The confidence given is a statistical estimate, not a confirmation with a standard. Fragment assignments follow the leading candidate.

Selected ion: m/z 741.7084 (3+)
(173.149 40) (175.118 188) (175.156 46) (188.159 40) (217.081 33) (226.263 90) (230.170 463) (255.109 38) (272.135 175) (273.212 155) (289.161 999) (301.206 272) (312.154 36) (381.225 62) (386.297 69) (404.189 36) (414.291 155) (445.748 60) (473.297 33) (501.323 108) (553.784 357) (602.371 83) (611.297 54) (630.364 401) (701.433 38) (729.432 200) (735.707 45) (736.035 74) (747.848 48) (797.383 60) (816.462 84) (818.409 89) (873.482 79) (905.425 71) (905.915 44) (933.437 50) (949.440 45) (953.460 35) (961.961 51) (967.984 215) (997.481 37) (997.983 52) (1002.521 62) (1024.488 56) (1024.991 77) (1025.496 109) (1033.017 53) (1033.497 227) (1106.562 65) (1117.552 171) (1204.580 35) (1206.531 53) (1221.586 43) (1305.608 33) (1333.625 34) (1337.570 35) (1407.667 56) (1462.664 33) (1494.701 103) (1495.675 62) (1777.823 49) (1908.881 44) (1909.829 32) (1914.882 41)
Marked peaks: 175.118 -> y1; 217.081 -> int SE; 230.170 -> cleaved tag; 272.135 -> y2-NH3; 273.212 -> a1; 289.161 -> y2; 301.206 -> b1; 381.225 -> y4^2; 386.297 -> a2; 404.189 -> y3; 414.291 -> b2; 445.748 -> y5^2; 501.323 -> b3; 553.784 -> y7^2; 602.371 -> a4; 611.297 -> y8^2; 630.364 -> b4; 701.433 -> a5; 729.432 -> b5; 735.707 -> precursor-H2O^3; 736.035 -> precursor-NH3^3; 747.848 -> y11^2; 797.383 -> y12^2; 816.462 -> b6; 873.482 -> b7; 905.425 -> y14^2; 961.961 -> y15^2; 967.984 -> b14^2; 1002.521 -> b8; 1024.991 -> b15^2; 1025.496 -> b15^2+i; 1106.562 -> y7; 1117.552 -> b9; 1204.580 -> b10; 1221.586 -> y8; 1333.625 -> b11; 1407.667 -> y10; 1462.664 -> b12; 1494.701 -> y11
Top candidate: (tmt)-ALSEVSGEDSEEK(tmt)DNR, very high
Modified residues: a TMT 6/10/11-plex tag on the N-terminus and a TMT 6/10/11-plex tag on K13
Calculated mass: 2222.1068 Da
Precursor error: -1.6 ppm
Intensity explained: 80%
Bond coverage: 15 of 15
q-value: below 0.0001
From protein: Volume-regulated anion channel subunit LRRC8C (LRRC8C, Q8TDW0)
Location: 174-189
Protein's organism: Homo sapiens
Neutral mass: 2222.103 Da
Order taken from the database: none

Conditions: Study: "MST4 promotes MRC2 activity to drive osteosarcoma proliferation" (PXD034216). The analysed material came from Homo sapiens. Conditions of this sample: strain: SaOS-2; material: osteosarcoma cells; tmt mix: MST4 overexpression and empty vector control, three replicates each. Protease for the digest: trypsin. The measurements used Orbitrap Fusion as the mass spectrometer and HCD for fragmentation.